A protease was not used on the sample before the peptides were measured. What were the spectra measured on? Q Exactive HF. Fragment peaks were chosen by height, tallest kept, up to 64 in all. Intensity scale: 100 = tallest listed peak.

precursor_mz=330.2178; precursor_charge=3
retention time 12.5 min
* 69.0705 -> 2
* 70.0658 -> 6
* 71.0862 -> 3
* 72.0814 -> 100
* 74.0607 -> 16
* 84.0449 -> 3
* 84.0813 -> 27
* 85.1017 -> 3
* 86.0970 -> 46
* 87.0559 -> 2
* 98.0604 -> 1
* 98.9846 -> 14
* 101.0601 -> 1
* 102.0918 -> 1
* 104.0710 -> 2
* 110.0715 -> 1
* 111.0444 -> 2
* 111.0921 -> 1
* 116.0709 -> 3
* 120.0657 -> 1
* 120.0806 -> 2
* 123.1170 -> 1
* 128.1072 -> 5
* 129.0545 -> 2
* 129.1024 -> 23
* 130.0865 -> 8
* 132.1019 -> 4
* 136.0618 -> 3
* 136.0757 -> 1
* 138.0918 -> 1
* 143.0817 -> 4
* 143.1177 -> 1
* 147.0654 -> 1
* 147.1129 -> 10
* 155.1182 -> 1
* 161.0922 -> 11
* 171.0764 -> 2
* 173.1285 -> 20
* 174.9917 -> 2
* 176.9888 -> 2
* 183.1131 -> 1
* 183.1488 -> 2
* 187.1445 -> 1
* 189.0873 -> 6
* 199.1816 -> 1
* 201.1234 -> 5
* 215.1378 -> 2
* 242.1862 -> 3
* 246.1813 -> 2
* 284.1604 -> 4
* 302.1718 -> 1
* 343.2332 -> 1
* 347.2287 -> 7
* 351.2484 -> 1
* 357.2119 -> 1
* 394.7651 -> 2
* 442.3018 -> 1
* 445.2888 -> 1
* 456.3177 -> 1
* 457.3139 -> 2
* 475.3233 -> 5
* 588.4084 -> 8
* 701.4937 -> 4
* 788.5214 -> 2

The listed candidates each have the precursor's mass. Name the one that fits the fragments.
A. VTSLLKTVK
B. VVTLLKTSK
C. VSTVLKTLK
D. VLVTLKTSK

Option A, VTSLLKTVK. The b and y ion matches total 12 for A, 3 for B, 5 for C and 3 for D.

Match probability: 99%
Annotated peaks: 72.08 V immonium, 74.06 y1++, 84.08 K-NH3 immonium, 86.10 L/I immonium, 129.10 y1-H2O, 130.09 y1-NH3, 147.11 y1, 161.09 int TS-CO, 171.08 int TS-H2O, 173.13 a2, 183.11 b2-H2O, 189.09 int TS, 201.12 b2, 242.19 int LK, 246.18 y2, 284.16 int TSL-H2O, 302.17 int TSL, 343.23 int LKT, 347.23 y3, 351.25 y6++, 394.77 y7++, 442.30 int SLLK, 445.29 y8++, 456.32 int LLKT, 457.31 y4-H2O, 475.32 y4, 588.41 y5, 701.49 y6, 788.52 y7